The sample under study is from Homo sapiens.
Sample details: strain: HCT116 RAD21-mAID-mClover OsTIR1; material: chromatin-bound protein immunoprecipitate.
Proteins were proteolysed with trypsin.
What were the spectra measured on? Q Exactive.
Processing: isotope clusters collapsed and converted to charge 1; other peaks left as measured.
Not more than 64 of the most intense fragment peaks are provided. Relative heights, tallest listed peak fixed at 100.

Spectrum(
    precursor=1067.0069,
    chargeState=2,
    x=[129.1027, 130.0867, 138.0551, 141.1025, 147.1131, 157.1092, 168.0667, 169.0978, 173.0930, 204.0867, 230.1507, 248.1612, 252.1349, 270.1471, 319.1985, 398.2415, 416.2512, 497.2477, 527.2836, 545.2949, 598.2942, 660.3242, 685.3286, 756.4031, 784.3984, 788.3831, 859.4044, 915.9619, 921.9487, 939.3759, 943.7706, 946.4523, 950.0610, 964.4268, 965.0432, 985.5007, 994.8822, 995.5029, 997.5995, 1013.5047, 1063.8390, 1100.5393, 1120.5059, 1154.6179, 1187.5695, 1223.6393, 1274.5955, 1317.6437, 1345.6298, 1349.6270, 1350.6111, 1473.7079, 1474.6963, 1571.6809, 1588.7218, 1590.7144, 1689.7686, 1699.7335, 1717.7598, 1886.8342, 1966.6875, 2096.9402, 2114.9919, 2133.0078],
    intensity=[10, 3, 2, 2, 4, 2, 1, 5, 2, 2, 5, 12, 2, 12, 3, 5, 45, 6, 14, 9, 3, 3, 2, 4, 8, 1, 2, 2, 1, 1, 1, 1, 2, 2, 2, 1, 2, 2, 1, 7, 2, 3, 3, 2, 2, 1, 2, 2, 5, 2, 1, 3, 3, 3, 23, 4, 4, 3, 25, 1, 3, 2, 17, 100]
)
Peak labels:
2133.0078,parent
416.2512,y4
1717.7598,b16
1588.7218,b15
527.2836,y5-H2O
270.1471,int. PAT
248.1612,y2
129.1027,y1-H2O
545.2949,y5
784.3984,b7
1013.5047,b9
497.2477,b4
1345.6298,b13
398.2415,y4-H2O
169.0978,int. PA
230.1507,y2-H2O
756.4031,a7
147.1131,y1
1689.7686,a16
660.3242,y6
1100.5393,b10
1120.5059,y11
598.2942,b5
1473.7079,b14
319.1985,y3
130.0867,y1-NH3
1571.6809,b15-NH3
141.1025,int. PA-CO
995.5029,b9-H2O
1274.5955,b12
252.1349,int. PAT-H2O
1187.5695,b11
1349.6270,y13
685.3286,b6
173.0930,int. AT
1317.6437,a13
788.3831,y7
946.4523,y9
Putative peptide: RNPETSVTQSSSAQDEPATK
Confidence in the match: 99%
Calculated monoisotopic mass: 2131.9982 Da
Mass error: +0.5 ppm
Explained intensity: 84%
Source protein: Pre-mRNA-splicing factor CWC22 homolog (CWC22, Q9HCG8)
Residues: 97-116
Neutral mass: 2131.999 Da
Order taken from the database: R1-E4, T8-Q9